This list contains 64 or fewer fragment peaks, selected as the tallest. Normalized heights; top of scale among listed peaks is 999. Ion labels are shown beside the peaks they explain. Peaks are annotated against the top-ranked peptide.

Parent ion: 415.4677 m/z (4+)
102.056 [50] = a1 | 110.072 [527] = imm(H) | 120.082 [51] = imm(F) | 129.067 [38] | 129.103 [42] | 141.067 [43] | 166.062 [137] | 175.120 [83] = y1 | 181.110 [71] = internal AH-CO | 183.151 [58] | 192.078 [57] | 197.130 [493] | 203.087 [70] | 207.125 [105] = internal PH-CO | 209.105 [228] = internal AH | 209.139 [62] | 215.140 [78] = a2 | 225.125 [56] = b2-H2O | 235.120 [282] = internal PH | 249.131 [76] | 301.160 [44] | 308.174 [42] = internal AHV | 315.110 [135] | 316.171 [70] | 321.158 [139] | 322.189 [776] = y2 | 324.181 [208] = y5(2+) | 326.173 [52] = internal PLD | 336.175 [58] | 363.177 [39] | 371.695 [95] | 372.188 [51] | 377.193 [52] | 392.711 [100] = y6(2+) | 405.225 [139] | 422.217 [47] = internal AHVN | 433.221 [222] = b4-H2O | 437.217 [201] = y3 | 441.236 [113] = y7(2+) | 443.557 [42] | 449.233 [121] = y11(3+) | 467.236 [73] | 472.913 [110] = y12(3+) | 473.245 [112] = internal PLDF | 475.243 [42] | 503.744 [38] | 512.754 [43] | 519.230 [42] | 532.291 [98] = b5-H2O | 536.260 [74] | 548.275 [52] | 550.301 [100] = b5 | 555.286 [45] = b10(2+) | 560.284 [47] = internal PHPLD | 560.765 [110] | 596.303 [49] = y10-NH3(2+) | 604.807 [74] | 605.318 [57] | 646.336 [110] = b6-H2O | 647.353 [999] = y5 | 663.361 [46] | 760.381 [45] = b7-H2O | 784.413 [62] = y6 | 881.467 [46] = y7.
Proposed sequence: ELAHVNNPHPLDFR
ID confidence: 0.99
Monoisotopic mass: 1657.8325 Da
Error: +5.5 ppm
Share of listed intensity explained: 67%
Bonds covered: 10 of 13
Measured neutral mass: 1657.842 Da
Residues whose order the peaks leave open: E1-L2, H4-V5

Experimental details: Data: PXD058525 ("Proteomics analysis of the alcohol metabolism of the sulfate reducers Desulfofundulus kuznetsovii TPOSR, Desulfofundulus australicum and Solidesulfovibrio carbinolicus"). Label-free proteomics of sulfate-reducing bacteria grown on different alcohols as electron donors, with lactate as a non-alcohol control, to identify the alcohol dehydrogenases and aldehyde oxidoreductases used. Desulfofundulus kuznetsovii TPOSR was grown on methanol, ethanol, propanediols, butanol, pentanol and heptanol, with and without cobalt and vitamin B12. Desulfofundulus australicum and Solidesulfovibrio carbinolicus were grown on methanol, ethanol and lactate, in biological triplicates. Sample details: material: cells; genotype: wild type; treatment: electron donor: methanol; dose: 20 mM; medium: sulfate basal medium with cobalt and vitamin B12; time: mid-exponential phase. The protease here was trypsin. MS2 spectra: HCD, acquired on Orbitrap Exploris 480.